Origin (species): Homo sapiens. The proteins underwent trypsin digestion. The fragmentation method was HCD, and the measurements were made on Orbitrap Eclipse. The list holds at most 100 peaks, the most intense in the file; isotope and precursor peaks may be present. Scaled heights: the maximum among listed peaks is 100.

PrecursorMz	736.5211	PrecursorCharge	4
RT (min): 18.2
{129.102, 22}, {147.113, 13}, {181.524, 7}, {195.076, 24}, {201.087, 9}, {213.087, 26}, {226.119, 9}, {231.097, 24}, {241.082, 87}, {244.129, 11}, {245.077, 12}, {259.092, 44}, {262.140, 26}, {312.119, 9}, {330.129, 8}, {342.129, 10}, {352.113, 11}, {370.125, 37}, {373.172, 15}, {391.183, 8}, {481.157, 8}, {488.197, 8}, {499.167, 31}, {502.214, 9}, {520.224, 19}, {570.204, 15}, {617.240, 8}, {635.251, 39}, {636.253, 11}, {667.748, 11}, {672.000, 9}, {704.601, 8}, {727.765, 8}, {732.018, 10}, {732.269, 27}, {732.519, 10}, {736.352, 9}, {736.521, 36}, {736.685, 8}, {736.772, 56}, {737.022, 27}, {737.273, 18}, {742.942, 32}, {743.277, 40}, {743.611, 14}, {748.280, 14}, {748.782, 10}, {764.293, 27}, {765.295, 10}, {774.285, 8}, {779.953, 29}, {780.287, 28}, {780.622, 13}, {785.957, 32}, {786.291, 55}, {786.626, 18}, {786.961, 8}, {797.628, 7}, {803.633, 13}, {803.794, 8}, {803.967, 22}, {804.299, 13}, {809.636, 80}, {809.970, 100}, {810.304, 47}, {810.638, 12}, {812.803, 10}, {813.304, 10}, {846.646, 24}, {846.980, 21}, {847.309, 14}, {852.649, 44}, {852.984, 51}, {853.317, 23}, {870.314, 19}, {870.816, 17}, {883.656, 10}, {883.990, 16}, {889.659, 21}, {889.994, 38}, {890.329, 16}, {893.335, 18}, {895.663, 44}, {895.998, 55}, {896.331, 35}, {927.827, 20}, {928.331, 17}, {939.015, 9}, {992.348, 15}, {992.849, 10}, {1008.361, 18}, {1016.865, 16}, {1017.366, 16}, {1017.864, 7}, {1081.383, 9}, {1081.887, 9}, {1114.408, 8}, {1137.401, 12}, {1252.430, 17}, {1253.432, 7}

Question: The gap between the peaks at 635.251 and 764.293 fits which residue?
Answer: Difference 129.042, in line with glutamate (E) (residue mass 129.043).

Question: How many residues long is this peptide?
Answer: Residue count: 24.

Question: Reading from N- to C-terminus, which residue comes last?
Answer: K, that is, lysine.

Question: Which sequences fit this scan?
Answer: EEEEAEDKEDDEDKDEDEEDEEDK
Assignment confidence: 99%

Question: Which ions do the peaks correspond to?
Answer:
mz,ion
129.102,y1-H2O
147.113,y1
201.087,internal EA
231.097,a2
241.082,b2-H2O
244.129,y2-H2O
245.077,internal ED
259.092,b2
262.140,y2
312.119,internal EEA-H2O
330.129,internal EEA
370.125,b3-H2O
373.172,y3-H2O
391.183,y3
488.197,internal DKED
499.167,b4-H2O
502.214,y4-H2O
520.224,y4
570.204,b5-H2O
617.240,y5-H2O
635.251,y5
636.253,y5 iso1
672.000,y22(4+)
704.601,y17(3+)
732.018,prec-H2O(4+)
732.269,prec-NH3(4+)
732.519,prec-NH3(4+) iso1
736.521,prec(4+)
736.772,prec(4+) iso1
737.022,prec(4+) iso2
737.273,prec(4+) iso3
742.942,y18(3+)
743.277,y18(3+) iso1
743.611,y18(3+) iso2
748.280,y12(2+)
748.782,y12(2+) iso1
764.293,y6
765.295,y6 iso1
785.957,y19(3+)
786.291,y19(3+) iso1
786.626,y19(3+) iso2
786.961,y19(3+) iso3
803.794,y13-H2O(2+)
804.299,y13-H2O(2+) iso1
809.636,y20(3+)
809.970,y20(3+) iso1
810.304,y20(3+) iso2
810.638,y20(3+) iso3
812.803,y13(2+)
813.304,y13(2+) iso1
852.649,y21(3+)
852.984,y21(3+) iso1
853.317,y21(3+) iso2
870.314,y14(2+)
870.816,y14(2+) iso1
893.335,y7
895.663,y22(3+)
895.998,y22(3+) iso1
896.331,y22(3+) iso2
927.827,y15(2+)
928.331,y15(2+) iso1
992.348,y16(2+)
992.849,y16(2+) iso1
1008.361,y8
1016.865,b17-H2O(2+)
1017.366,b17-H2O(2+) iso1
1017.864,b17-H2O(2+) iso2
1081.383,b18-H2O(2+)
1081.887,b18-H2O(2+) iso1
1137.401,y9
1252.430,y10
1253.432,y10 iso1